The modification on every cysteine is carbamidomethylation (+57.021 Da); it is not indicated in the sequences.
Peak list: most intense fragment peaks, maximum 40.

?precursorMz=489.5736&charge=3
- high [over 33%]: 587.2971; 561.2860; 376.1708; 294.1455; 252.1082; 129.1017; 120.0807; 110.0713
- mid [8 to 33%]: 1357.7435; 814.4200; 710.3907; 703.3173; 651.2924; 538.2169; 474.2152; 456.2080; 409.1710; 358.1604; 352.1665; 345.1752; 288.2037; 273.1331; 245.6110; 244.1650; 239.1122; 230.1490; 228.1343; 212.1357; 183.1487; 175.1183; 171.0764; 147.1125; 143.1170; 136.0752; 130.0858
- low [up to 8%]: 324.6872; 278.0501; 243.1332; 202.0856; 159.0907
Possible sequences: no reliable match

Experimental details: The sample was obtained from Saccharomycopsis capsularis. Conditions of this sample: strain: CBS5638; material: cells; time: 3 days (vegetative growth); medium: YPD agar. Proteolysis: trypsin. Acquisition was done on Q Exactive. Processing: isotope clusters collapsed and converted to charge 1; other peaks left as measured.